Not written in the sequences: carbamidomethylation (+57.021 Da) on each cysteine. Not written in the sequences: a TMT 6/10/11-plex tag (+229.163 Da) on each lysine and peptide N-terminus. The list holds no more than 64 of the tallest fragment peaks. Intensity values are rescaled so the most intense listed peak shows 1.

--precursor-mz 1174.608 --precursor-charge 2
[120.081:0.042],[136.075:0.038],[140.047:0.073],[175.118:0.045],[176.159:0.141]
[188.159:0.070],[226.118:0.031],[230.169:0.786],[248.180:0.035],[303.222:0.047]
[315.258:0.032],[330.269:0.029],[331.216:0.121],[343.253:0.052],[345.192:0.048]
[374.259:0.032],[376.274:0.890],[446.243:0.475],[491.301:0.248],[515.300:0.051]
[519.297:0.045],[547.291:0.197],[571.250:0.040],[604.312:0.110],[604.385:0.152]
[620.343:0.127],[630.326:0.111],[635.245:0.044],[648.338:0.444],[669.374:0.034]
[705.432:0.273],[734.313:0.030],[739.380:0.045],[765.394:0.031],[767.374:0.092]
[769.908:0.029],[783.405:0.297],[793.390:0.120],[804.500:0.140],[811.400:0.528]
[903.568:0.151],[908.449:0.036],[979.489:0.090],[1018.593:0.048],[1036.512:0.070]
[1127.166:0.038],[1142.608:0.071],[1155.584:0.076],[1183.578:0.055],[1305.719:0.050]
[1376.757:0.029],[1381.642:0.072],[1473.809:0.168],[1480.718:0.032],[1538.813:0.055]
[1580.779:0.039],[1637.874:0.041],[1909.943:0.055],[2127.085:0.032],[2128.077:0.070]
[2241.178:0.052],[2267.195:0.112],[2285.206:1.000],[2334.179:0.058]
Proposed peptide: TDTTYPAGFM(ox)DVVTIDK (high)
Molecular formula: C99[13C]8H168N20[15N]2O34S
Monoisotopic mass: 2347.2023 Da
Intensity explained: 70%
Protein match: 40S ribosomal protein S4 (NEMVEDRAFT_v1g173646, A7SRV8)
Neutral mass: 2347.201 Da
Residues whose order the peaks leave open: none
Fragment matches:
* 120.081 = Imm-F
* 136.075 = Imm-Y
* 226.118 = internal PAG
* 230.169 = cleaved tag
* 303.222 = a1
* 331.216 = b1
* 376.274 = y1
* 446.243 = b2
* 491.301 = y2
* 519.297 = a3
* 547.291 = b3
* 604.385 = y3
* 620.343 = a4
* 630.326 = b4-H2O
* 635.245 = internal PAGFM(ox)D
* 648.338 = b4
* 705.432 = y4
* 783.405 = a5
* 793.390 = b5-H2O
* 804.500 = y5
* 811.400 = b5
* 903.568 = y6
* 908.449 = b6
* 979.489 = b7
* 1018.593 = y7
* 1036.512 = b8
* 1142.608 = parent-CH4SO^2+
* 1155.584 = a9
* 1183.578 = b9
* 1305.719 = y10-CH4SO
* 1376.757 = y11-CH4SO
* 1381.642 = b11-CH4SO
* 1473.809 = y12-CH4SO
* 1480.718 = b12-CH4SO

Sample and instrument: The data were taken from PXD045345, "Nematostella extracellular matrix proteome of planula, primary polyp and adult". The analysed material came from Nematostella vectensis. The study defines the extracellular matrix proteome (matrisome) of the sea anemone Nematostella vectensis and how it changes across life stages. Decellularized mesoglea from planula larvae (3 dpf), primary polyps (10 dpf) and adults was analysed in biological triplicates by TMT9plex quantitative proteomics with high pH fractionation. Experimental condition: material: decellularized mesoglea (extracellular matrix). Proteins were subjected to digestion with trypsin. MS used: Q Exactive.